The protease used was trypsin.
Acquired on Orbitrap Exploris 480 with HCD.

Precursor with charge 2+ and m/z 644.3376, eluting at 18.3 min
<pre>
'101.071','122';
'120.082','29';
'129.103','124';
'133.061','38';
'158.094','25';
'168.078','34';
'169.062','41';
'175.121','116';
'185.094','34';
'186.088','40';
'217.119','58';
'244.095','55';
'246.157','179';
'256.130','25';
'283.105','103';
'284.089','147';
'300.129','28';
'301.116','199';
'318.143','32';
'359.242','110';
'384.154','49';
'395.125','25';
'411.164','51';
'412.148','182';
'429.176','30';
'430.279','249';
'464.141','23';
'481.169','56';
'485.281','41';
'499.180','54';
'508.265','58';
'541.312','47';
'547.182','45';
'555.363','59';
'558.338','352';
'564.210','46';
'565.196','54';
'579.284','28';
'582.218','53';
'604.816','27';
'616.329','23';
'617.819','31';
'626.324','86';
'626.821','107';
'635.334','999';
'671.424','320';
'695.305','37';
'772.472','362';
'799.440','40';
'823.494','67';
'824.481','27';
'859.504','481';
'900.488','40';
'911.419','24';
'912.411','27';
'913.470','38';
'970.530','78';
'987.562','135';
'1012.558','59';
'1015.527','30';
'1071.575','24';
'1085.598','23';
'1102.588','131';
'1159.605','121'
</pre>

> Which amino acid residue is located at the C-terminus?
Arginine (R)

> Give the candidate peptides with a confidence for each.
QGDQSTLQAIAR [99%]

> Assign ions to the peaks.
101.071 a1, 158.094 a2, 168.078 b2-H2O, 169.062 b2-NH3, 175.121 y1, 186.088 b2, 244.095 int(DQ), 246.157 y2, 283.105 b3-H2O, 284.089 b3-NH3, 301.116 b3, 359.242 y3, 411.164 b4-H2O, 412.148 b4-NH3, 429.176 b4, 430.279 y4, 485.281 y9-H2O++, 499.180 b5-NH3, 541.312 y5-NH3, 558.338 y5, 635.334 p-H2O++, 671.424 y6, 772.472 y7, 859.504 y8, 911.419 b9-H2O, 912.411 b9-NH3, 970.530 y9-NH3, 987.562 y9, 1102.588 y10, 1159.605 y11

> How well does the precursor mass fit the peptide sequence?
+2.1 ppm, based on a calculated m/z of 644.3362.

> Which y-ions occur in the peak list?
y1, y2, y3, y4, y5, y6, y7, y8, y9, y10 and y11.